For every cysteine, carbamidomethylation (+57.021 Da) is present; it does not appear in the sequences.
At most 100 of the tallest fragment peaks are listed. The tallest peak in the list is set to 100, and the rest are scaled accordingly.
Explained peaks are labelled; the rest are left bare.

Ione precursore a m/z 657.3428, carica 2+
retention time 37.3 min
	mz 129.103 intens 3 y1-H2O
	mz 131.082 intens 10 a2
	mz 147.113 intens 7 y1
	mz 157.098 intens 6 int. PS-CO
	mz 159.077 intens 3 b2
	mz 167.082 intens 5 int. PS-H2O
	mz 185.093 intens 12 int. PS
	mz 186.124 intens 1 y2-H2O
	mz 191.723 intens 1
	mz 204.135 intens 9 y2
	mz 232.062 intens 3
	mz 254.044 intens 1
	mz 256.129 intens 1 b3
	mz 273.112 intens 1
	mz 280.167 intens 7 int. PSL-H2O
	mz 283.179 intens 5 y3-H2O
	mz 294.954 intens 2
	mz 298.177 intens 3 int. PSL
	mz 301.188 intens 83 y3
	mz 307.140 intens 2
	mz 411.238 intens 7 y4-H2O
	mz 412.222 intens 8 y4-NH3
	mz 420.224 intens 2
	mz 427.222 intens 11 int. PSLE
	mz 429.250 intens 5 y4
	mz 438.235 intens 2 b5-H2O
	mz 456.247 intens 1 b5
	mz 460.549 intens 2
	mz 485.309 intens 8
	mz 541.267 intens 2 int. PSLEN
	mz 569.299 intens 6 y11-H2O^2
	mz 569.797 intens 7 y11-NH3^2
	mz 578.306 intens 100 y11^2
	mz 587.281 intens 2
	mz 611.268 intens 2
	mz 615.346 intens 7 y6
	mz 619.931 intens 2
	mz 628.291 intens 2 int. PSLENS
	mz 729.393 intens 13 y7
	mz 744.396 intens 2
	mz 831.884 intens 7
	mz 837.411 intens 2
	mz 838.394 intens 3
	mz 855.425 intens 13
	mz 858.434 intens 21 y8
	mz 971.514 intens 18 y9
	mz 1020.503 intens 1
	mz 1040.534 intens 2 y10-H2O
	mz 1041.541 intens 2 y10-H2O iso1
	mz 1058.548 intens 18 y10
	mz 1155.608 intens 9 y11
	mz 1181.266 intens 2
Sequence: SAPSLENSVQPGK, probability 99%
PTMs: none
Formula: C55H92N16O21
Bond coverage: 10 of 12
Protein match: Glutathione hydrolase 7 (GGT7, Q9UJ14)
Protein positions: 525-537
Species: Homo sapiens
Precursor neutral mass: 1312.671 Da
Stretches of unproven order: S1-A2, S8-V9

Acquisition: Sample organism: Homo sapiens. Fragmented by HCD.